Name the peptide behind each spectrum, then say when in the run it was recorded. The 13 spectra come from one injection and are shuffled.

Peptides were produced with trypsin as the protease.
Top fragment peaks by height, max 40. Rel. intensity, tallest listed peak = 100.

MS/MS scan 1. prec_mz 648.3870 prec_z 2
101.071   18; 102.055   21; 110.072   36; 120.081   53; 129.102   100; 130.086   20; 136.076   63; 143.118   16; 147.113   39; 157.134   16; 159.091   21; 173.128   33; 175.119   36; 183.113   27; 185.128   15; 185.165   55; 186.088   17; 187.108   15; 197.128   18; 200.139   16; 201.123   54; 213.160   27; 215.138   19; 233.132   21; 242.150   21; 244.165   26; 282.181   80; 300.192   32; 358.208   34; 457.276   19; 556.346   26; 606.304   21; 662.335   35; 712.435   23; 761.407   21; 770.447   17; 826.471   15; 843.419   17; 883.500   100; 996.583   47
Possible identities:
  ISVIGNGVVVNPK: very high, 99%
Ions assigned:
147.113 y(1)+
244.165 y(2)+
358.208 y(3)+
457.276 y(4)+
556.346 y(5)+
712.435 y(7)+
826.471 y(8)+
883.500 y(9)+
996.583 y(10)+
201.123 b(2)+
300.192 b(3)+
129.102 y(1)-H2O+
130.086 y(1)-NH3+
183.113 b(2)-H2O+
282.181 b(3)-H2O+
173.128 a(2)+
185.165 internal-VI-CO
187.108 internal-SV
213.160 internal-VI
Elution time: 70.3 minutes

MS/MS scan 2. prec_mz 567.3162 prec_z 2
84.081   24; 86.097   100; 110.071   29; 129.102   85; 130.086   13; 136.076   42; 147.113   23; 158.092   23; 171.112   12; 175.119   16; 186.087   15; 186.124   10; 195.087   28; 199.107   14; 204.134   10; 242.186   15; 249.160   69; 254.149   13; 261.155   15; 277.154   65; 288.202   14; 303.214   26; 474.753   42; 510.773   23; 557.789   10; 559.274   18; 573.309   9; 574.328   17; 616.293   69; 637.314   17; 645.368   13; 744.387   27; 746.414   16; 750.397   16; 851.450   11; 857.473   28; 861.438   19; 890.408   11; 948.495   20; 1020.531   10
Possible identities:
  IYIKPEENK: very high, 99%
Ions assigned:
147.113 y(1)+
261.155 y(2)+
616.293 y(5)+
744.387 y(6)+
857.473 y(7)+
1020.531 y(8)+
510.773 y(8)++
277.154 b(2)+
129.102 y(1)-H2O+
130.086 y(1)-NH3+
249.160 a(2)+
242.186 internal-IK
84.081 K-NH3 immonium
86.097 L/I immonium
136.076 Y immonium
Elution time: 21.8 minutes

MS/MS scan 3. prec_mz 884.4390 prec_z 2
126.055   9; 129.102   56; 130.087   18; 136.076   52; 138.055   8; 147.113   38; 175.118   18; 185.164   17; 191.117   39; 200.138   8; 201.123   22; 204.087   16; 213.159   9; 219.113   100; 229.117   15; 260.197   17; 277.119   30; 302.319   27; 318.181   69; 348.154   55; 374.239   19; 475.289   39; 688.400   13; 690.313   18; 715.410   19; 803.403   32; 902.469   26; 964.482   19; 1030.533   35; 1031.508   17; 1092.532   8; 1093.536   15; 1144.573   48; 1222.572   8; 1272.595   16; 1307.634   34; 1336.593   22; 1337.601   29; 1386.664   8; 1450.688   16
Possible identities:
  FEALYNGAVINTGENR: very high, 99%
Ions assigned:
175.118 y(1)+
690.313 y(6)+
803.403 y(7)+
902.469 y(8)+
1030.533 y(10)+
1144.573 y(11)+
1307.634 y(12)+
277.119 b(2)+
348.154 b(3)+
136.076 Y immonium
Elution time: 82.1 minutes

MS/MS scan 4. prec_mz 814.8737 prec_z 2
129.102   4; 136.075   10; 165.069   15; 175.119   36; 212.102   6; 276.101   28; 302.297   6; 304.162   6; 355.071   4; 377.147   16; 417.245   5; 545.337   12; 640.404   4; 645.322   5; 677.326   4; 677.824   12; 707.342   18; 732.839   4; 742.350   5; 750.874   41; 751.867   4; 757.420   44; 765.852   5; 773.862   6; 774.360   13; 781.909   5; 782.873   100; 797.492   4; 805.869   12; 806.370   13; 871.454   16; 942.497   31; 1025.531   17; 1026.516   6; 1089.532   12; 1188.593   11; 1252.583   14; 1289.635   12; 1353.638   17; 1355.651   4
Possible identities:
  M[+15.9949]QTYM[+15.9949]ANPDKIER: very high, 99%
Ions assigned:
175.119 y(1)+
304.162 y(2)+
417.245 y(3)+
545.337 y(4)+
757.420 y(6)+
871.454 y(7)+
942.497 y(8)+
1089.532 y(9)+
1252.583 y(10)+
1353.638 y(11)+
677.326 y(11)++
276.101 b(2)+
377.147 b(3)+
1025.531 y(9)-CH4SO+
1188.593 y(10)-CH4SO+
645.322 y(11)-CH4SO++
732.839 y(12)-NH3++
212.102 b(2)-CH4SO+
782.873 parent-CH4SO++
805.869 parent-H2O++
806.370 parent-NH3++
136.075 Y immonium
Elution time: 28.6 minutes

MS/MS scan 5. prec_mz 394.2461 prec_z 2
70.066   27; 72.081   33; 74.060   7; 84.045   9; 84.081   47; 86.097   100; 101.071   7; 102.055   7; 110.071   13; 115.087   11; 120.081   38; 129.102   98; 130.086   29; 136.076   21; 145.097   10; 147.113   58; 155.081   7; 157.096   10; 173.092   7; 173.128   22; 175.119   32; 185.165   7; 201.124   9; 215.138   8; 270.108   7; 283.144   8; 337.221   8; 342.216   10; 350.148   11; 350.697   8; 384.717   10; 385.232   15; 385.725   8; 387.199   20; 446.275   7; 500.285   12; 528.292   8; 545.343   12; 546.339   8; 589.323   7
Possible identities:
  GGKVWIK: very high, 99%
Ions assigned:
147.113 y(1)+
446.275 y(3)+
545.343 y(4)+
337.221 y(5)++
342.216 b(4)+
528.292 b(5)+
129.102 y(1)-H2O+
130.086 y(1)-NH3+
72.081 V immonium
84.081 K-NH3 immonium
86.097 L/I immonium
Elution time: 20.4 minutes

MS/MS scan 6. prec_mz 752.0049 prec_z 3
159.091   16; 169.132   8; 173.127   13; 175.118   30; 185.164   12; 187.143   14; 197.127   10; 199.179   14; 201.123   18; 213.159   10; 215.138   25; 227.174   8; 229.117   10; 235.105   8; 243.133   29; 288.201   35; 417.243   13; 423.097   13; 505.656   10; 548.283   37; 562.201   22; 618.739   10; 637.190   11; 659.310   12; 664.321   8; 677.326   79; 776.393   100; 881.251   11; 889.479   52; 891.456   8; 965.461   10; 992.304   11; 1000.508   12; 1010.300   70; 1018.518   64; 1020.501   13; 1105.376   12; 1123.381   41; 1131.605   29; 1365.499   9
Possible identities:
  C[+57.0215]DM[+15.9949]VDDEELLELVEMEIR: very high, 99%
Ions assigned:
175.118 y(1)+
288.201 y(2)+
417.243 y(3)+
548.283 y(4)+
677.326 y(5)+
776.393 y(6)+
889.479 y(7)+
1018.518 y(8)+
1131.605 y(9)+
423.097 b(3)+
637.190 b(5)+
881.251 b(7)+
1010.300 b(8)+
1123.381 b(9)+
1365.499 b(11)+
659.310 y(5)-H2O+
1000.508 y(8)-H2O+
992.304 b(8)-H2O+
1105.376 b(9)-H2O+
185.164 internal-LV-CO
199.179 internal-LL-CO
201.123 internal-VE-CO
213.159 internal-LV
215.138 internal-EL-CO
227.174 internal-LL
229.117 internal-VE
243.133 internal-EL
Elution time: 117.4 minutes

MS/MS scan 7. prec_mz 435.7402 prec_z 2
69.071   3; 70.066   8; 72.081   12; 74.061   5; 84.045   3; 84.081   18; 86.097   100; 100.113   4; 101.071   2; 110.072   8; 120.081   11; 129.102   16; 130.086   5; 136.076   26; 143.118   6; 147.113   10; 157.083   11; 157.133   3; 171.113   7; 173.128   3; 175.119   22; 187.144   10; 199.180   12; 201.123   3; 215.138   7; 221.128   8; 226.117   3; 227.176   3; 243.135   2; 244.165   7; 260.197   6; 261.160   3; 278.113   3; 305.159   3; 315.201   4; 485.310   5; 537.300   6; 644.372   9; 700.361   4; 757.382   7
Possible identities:
  IGYGGYLK: very high, 99%
Ions assigned:
147.113 y(1)+
260.197 y(2)+
537.300 y(5)+
700.361 y(6)+
757.382 y(7)+
171.113 b(2)+
129.102 y(1)-H2O+
130.086 y(1)-NH3+
143.118 a(2)+
278.113 internal-GYG
84.081 K-NH3 immonium
86.097 L/I immonium
136.076 Y immonium
Elution time: 54.9 minutes

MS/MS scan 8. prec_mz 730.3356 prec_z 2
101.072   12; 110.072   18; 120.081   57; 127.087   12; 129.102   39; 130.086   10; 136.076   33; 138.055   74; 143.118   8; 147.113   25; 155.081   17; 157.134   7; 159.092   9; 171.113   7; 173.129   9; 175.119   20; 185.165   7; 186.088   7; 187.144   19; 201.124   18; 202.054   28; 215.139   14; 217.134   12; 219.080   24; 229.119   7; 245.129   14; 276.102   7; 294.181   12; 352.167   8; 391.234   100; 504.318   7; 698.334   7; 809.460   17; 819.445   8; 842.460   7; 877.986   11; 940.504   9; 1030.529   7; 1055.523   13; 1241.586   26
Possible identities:
  SMADDMGFTLPFK: very high, 99%
Ions assigned:
147.113 y(1)+
294.181 y(2)+
391.234 y(3)+
504.318 y(4)+
809.460 y(7)+
940.504 y(8)+
1055.523 y(9)+
1241.586 y(11)+
219.080 b(2)+
129.102 y(1)-H2O+
130.086 y(1)-NH3+
187.144 internal-TL-CO
215.139 internal-TL
217.134 internal-PF-CO
245.129 internal-PF
120.081 F immonium
Elution time: 102.4 minutes

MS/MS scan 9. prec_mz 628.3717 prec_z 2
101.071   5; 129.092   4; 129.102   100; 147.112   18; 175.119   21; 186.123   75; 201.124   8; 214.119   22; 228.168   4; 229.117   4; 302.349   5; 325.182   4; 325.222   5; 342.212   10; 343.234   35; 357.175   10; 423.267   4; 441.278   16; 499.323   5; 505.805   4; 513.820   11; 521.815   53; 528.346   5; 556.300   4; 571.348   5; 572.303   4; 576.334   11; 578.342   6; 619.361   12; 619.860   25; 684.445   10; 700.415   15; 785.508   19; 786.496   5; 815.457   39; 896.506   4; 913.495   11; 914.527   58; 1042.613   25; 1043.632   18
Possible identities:
  NVKVDTAGKPVK: very high, 99%
Ions assigned:
147.112 y(1)+
343.234 y(3)+
528.346 y(5)+
815.457 y(8)+
914.527 y(9)+
1042.613 y(10)+
521.815 y(10)++
571.348 y(11)++
214.119 b(2)+
342.212 b(3)+
441.278 b(4)+
556.300 b(5)+
913.495 b(9)+
129.102 y(1)-H2O+
228.168 y(2)-H2O+
325.222 y(3)-H2O+
896.506 y(9)-H2O+
325.182 b(3)-NH3+
423.267 b(4)-H2O+
186.123 a(2)+
619.361 parent-H2O++
619.860 parent-NH3++
Elution time: 12.6 minutes

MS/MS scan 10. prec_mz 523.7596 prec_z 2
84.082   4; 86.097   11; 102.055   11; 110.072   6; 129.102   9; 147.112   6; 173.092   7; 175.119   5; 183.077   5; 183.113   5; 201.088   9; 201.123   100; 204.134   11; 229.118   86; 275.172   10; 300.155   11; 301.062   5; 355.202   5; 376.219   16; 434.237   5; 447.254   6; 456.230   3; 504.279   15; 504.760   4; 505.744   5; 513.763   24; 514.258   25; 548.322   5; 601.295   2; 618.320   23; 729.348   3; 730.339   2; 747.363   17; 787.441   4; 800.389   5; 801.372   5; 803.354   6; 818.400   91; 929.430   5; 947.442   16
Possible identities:
  VEAENGATAGK: very high, 99%
Ions assigned:
147.112 y(1)+
204.134 y(2)+
275.172 y(3)+
376.219 y(4)+
447.254 y(5)+
504.279 y(6)+
618.320 y(7)+
747.363 y(8)+
818.400 y(9)+
947.442 y(10)+
229.118 b(2)+
300.155 b(3)+
129.102 y(1)-H2O+
601.295 y(7)-NH3+
729.348 y(8)-H2O+
730.339 y(8)-NH3+
800.389 y(9)-H2O+
801.372 y(9)-NH3+
929.430 y(10)-H2O+
201.123 a(2)+
173.092 internal-AT
183.077 internal-EA-H2O
201.088 internal-EA
84.082 K-NH3 immonium
102.055 E immonium
Elution time: 9.2 minutes

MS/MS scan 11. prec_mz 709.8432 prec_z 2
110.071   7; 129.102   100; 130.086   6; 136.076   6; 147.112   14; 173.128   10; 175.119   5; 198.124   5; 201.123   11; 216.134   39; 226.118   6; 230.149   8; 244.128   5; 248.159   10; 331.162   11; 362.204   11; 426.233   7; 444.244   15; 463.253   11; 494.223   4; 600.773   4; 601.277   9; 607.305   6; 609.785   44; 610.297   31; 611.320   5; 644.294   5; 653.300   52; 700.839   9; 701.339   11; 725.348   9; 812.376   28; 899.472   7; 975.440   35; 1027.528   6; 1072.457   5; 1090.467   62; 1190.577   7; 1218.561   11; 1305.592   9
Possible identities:
  ISKDYSDFTNTK: very high, 99%
Ions assigned:
147.112 y(1)+
248.159 y(2)+
362.204 y(3)+
463.253 y(4)+
725.348 y(6)+
812.376 y(7)+
975.440 y(8)+
1090.467 y(9)+
1218.561 y(10)+
609.785 y(10)++
1305.592 y(11)+
653.300 y(11)++
201.123 b(2)+
444.244 b(4)+
607.305 b(5)+
129.102 y(1)-H2O+
130.086 y(1)-NH3+
230.149 y(2)-H2O+
1072.457 y(9)-H2O+
600.773 y(10)-H2O++
601.277 y(10)-NH3++
644.294 y(11)-H2O++
426.233 b(4)-H2O+
173.128 a(2)+
700.839 parent-H2O++
198.124 internal-SK-H2O
216.134 internal-SK
244.128 internal-KD
331.162 internal-SKD
494.223 internal-SKDY
136.076 Y immonium
701.339 parent-H2O++ 13C
Elution time: 37.6 minutes

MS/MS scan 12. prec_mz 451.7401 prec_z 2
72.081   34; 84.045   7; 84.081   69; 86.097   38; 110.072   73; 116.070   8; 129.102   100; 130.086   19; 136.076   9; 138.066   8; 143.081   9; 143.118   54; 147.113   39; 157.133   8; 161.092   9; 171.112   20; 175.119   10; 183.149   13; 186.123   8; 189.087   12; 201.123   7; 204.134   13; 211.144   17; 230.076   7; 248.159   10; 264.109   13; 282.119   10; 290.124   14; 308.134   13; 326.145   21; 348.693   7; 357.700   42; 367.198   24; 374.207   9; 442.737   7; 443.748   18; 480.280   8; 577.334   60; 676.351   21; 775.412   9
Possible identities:
  STHPLYGK: very high, 99%
Ions assigned:
147.113 y(1)+
204.134 y(2)+
367.198 y(3)+
480.280 y(4)+
577.334 y(5)+
357.700 y(6)++
189.087 b(2)+
326.145 b(3)+
129.102 y(1)-H2O+
130.086 y(1)-NH3+
186.123 y(2)-H2O+
308.134 b(3)-H2O+
161.092 a(2)+
442.737 parent-H2O++
183.149 internal-PL-CO
211.144 internal-PL
374.207 internal-PLY
84.081 K-NH3 immonium
86.097 L/I immonium
110.072 H immonium
136.076 Y immonium
Elution time: 12.7 minutes

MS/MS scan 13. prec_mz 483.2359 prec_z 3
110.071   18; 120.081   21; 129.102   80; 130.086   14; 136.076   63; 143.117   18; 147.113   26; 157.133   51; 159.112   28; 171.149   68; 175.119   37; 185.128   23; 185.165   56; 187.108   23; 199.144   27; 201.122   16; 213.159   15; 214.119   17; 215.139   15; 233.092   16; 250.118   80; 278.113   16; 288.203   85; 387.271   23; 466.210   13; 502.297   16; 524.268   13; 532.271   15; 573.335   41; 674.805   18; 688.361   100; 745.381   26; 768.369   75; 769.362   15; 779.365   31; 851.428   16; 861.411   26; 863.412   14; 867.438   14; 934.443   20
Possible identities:
  VNDDMKNVEDIR: high, 90%
Ions assigned:
175.119 y(1)+
288.203 y(2)+
532.271 y(4)+
745.381 y(6)+
674.805 y(11)++
214.119 b(2)+
Elution time: 43.5 minutes